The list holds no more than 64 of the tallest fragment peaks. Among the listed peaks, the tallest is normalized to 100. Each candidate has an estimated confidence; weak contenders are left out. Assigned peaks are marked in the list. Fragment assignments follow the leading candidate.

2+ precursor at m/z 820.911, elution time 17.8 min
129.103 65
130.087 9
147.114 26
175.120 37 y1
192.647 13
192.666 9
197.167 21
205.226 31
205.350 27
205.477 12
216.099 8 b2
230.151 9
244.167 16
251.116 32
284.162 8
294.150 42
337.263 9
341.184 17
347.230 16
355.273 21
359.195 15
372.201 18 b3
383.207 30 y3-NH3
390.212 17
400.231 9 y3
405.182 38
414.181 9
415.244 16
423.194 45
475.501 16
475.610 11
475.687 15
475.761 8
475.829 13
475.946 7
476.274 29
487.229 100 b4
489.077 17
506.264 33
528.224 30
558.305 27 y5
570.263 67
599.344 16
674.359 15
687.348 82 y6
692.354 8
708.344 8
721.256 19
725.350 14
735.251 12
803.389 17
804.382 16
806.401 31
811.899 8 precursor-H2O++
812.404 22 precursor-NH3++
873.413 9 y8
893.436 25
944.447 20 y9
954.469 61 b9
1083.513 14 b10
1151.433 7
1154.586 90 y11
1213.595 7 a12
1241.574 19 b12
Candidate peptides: {"SQRDPLAADESAPQR": "99%"}
Modifications: none
Monoisotopic mass: 1639.7914 Da
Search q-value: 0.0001
Protein match: Protein LTV1 homolog (LTV1, Q96GA3)
Protein positions: 24-38
Organism: Homo sapiens
Residues the ladder does not order: S1-Q2, P5-L6, A8-D9, S11-A12, P13-Q14

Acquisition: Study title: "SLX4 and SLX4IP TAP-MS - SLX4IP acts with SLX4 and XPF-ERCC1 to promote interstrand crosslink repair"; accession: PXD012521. Organism(s): Homo sapiens. The sample: strain: HEK293T; material: cells; genotype: stable expression of C-terminal SFB-tagged SLX4IP; treatment: untreated; extract: tandem affinity purification (streptavidin and S-protein beads). Proteins were digested with trypsin. Instrument: Q Exactive, HCD.